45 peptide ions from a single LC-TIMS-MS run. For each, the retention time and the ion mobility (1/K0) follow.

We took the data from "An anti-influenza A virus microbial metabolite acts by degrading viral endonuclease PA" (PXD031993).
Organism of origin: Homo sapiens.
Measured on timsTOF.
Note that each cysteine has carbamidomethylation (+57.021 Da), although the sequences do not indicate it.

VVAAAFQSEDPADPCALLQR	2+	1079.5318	63.3	1.301
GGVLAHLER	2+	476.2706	22.2	0.859
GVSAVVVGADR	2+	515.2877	25.4	0.840
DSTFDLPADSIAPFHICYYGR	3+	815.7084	79.8	0.942
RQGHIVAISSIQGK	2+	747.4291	18.5	1.028
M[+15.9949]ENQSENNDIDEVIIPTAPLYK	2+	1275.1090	69.8	1.318
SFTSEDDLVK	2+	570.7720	31.5	0.891
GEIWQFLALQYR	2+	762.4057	83.7	1.010
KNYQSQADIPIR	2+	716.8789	22.3	1.001
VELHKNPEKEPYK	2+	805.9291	7.6	1.072
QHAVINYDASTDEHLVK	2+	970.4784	28.1	1.151
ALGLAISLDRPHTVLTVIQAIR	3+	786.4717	78.4	1.000
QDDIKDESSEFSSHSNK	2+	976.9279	14.0	1.127
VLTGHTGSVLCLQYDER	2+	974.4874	43.5	1.169
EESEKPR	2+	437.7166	2.0	0.795
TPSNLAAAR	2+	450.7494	11.0	0.808
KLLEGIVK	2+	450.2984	29.0	0.825
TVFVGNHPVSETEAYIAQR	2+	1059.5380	44.5	1.192
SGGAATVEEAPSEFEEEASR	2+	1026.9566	43.1	1.162
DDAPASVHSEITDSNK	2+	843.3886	17.0	1.056
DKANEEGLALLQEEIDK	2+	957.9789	63.1	1.151
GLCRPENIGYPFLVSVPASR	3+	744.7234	67.4	0.897
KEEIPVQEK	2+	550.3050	11.0	0.870
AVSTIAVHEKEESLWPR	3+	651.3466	39.1	0.925
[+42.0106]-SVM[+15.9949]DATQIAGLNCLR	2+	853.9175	39.1	1.075
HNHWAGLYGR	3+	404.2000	17.9	0.770
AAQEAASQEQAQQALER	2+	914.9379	20.9	1.107
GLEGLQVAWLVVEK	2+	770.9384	83.7	1.099
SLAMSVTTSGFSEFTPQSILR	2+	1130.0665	82.0	1.266
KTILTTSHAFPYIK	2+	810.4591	41.1	1.101
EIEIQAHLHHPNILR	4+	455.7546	34.2	0.792
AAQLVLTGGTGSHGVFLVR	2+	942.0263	56.5	1.278
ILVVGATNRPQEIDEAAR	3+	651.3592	36.7	0.860
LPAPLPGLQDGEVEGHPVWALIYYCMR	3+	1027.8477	86.9	1.094
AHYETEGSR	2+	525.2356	6.7	0.855
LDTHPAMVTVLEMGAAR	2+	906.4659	61.2	1.147
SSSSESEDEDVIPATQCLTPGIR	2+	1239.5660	54.9	1.277
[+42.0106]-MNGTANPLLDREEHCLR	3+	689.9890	49.7	0.890
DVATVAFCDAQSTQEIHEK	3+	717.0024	43.2	0.957
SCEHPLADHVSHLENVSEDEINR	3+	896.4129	32.6	0.985
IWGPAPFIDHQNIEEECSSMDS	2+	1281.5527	69.3	1.314
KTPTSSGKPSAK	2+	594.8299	3.0	0.880
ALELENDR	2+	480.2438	19.8	0.832
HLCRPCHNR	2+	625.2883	3.9	0.900
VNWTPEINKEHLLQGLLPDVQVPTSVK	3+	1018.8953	78.4	1.179